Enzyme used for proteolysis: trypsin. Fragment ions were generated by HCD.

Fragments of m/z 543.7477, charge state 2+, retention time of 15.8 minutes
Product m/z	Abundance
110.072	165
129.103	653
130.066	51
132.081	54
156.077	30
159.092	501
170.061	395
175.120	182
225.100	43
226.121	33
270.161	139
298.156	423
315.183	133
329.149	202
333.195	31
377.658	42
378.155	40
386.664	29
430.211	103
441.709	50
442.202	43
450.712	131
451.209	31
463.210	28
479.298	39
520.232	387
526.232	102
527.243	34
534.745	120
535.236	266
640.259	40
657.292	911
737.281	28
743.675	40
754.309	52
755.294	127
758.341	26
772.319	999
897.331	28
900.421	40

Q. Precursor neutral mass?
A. The m/z less the proton mass (1.00728), all multiplied by 2, is 1085.481 Da.

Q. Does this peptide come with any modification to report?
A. Yes. Modification(s): deamidation on N3 and carbamidomethylation on C6.

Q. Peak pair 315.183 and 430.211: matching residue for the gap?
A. The observed gap, 115.028, agrees with the residue mass of asparagine (N) with deamidation, 115.027.

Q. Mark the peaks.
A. 175.12 is y1+ +R | 463.21 is y3+ +C[Carbamidomethyl]Q | 520.23 is y4+ +G | 657.29 is y5+ +H | 329.15 is y5++ | 772.32 is y6+ +N[Deamidated] | 386.66 is y6++ | 900.42 is y7+ +K | 450.71 is y7++ | 315.18 is b2+ +WK | 430.21 is b3+ +N[Deamidated] | 640.26 is y5-NH3+ | 755.29 is y6-NH3+ | 378.16 is y6-NH3++ | 442.20 is y7-NH3++ | 298.16 is b2-NH3+ | 534.75 is p-H2O++ | 535.24 is p-NH3++ | 110.07 is imm(H) | 159.09 is imm(W)

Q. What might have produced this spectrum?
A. {"WKN[Deamidated]HGC[Carbamidomethyl]QR": "90%"}

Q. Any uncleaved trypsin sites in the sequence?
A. Yes: after K2 (1 in all).

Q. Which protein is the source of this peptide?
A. Protein-glutamine gamma-glutamyltransferase 2 (TGM2, P21980), residues 264 to 271.

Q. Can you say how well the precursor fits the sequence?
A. The calculated m/z comes out at 543.7485, for an error of -1.5 ppm.